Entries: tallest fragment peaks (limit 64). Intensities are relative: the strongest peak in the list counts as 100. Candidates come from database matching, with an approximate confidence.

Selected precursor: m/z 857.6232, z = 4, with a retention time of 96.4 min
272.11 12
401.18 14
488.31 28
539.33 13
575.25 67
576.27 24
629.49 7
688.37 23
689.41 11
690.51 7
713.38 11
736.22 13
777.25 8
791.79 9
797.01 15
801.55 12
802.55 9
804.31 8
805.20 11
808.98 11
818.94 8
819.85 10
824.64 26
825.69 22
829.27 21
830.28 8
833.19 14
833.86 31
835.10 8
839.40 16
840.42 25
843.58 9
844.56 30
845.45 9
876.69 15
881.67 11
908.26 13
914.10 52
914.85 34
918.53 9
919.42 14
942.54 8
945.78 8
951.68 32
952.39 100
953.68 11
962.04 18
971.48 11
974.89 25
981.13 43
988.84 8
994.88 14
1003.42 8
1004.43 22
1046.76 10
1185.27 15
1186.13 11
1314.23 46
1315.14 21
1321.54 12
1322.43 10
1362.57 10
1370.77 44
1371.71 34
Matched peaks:
- 272.11: y(2)
- 401.18: y(3)
- 488.31: y(4)
- 575.25: y(5)
- 576.27: y(5)+i
- 629.49: b(6)-98
- 688.37: y(6)
- 689.41: y(6)+i
- 713.38: y(12)^2
- 801.55: y(7)
- 829.27: y(21)^3
- 833.19: prec-98^4
- 844.56: y(14)-18^2
- 1185.27: b(20)^2
- 1314.23: b(22)^2
- 1321.54: b(23)-98^2
- 1370.77: b(23)^2
Suggested sequence: S[Phospho]TEESLSEDAFTESELS[Phospho]PIREELLSSEPR - 0.40; alternatively STEES[Phospho]LSEDAFTESELS[Phospho]PIREELLSSEPR - 0.20; alternatively STEESLS[Phospho]EDAFTESELS[Phospho]PIREELLSSEPR - 0.15; alternatively ST[Phospho]EESLSEDAFTESELS[Phospho]PIREELLSSEPR - 0.10

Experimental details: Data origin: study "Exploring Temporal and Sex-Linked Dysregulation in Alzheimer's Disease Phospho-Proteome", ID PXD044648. Sample source (organism): Mus musculus. Experimental condition: material: hippocampus; time: 9 months of age; extract: TiO2-enriched phosphopeptides. The proteins underwent trypsin digestion. For these measurements the instrument was LTQ Orbitrap Elite and fragmentation was done by CID. Fragments were measured at unit resolution, so match them within 0.5 m/z.